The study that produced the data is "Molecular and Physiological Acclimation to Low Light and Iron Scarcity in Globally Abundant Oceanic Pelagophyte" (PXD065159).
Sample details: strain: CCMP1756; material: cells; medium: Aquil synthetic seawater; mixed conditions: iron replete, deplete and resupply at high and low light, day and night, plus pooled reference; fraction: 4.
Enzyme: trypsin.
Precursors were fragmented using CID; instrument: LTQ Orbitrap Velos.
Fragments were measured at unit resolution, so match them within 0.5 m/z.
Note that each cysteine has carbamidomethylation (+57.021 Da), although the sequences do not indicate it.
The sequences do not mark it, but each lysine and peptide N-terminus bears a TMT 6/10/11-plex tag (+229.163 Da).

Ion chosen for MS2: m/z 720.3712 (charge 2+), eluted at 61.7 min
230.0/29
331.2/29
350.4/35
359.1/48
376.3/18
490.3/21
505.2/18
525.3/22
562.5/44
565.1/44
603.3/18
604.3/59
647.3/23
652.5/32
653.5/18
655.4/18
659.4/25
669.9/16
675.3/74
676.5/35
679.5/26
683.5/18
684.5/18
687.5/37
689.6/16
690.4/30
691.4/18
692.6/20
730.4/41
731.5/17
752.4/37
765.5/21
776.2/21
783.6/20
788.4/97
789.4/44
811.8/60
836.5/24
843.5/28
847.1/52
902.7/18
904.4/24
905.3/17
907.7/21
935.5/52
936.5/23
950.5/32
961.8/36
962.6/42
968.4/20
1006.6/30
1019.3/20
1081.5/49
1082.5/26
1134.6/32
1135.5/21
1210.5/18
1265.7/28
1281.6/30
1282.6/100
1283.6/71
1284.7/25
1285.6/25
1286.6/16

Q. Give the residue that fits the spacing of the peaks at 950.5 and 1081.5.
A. A gap of 131.0 fits methionine (M), residue mass 131.0.

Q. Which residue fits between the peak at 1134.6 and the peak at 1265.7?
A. Spacing 131.1 -> methionine (M), residue mass 131.0.

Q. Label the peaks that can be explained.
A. 505.2 y(4), 652.5 y(5), 765.5 y(6), 836.5 y(7), 950.5 y(8), 1081.5 y(9), 359.1 b(1), 490.3 b(2), 604.3 b(3), 675.3 b(4), 788.4 b(5), 935.5 b(6), 1006.6 b(7), 1134.6 b(8), 1265.7 b(9), 331.2 a(1), 647.3 a(4), 653.5 y(5) iso1, 676.5 b(4) iso1, 789.4 b(5) iso1, 936.5 b(6) iso1, 1082.5 y(9) iso1, 1135.5 b(8) iso1

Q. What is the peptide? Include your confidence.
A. EMNALFAQMR [0.99]

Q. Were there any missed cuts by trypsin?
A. No, none.

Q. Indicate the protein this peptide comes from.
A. Uncharacterized protein (PECAL_1P05890, A0A8J2S5S9), residues 120 to 129.

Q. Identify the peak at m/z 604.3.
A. That peak, m/z 604.3, is b(3): the first 3 residues (EMN), charge 1+.

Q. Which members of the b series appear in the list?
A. b1, b2, b3, b4, b5, b6, b7, b8 and b9.